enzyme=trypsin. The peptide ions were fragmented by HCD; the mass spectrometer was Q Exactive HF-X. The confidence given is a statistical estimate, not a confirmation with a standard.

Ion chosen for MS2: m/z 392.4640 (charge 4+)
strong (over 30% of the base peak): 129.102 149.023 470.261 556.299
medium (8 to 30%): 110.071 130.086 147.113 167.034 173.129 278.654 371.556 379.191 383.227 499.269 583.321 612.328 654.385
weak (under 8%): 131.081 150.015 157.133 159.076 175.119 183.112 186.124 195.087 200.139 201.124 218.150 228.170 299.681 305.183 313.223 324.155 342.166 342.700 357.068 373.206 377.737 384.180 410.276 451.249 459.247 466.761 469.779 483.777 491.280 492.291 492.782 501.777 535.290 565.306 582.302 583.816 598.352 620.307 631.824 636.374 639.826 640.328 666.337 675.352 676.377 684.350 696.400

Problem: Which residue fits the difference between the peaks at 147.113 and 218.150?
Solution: The residue mass of alanine (A) is 71.037, which matches the gap of 71.037.

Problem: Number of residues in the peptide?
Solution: The peptide is 16 residues long.

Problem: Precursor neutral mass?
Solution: Subtract 1.00728 from the m/z and multiply the result by 4: 1565.827 Da.

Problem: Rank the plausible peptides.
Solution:
1. ASGKGPHVRADSVSAK [99%]

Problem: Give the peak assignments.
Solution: 147.113 (y1), 218.150 (y2), 305.183 (y3), 491.280 (y5), 466.761 (y9++), 535.290 (y10++), 583.816 (y11++), 612.328 (y12++), 676.377 (y13++), 451.249 (y13+++), 470.261 (y14+++), 499.269 (y15+++), 159.076 (b2), 582.302 (b12++), 631.824 (b13++), 675.352 (b14++), 129.102 (y1-H2O), 130.086 (y1-NH3), 200.139 (y2-H2O), 201.124 (y2-NH3), 666.337 (b14-H2O++), 131.081 (a2), 110.071 (H immonium)

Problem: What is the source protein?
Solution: Treacle protein (Tcof1, O08784), residues 298 to 313.

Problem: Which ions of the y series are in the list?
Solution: y1, y2, y3, y5, y9, y10, y11, y12, y13, y14 and y15.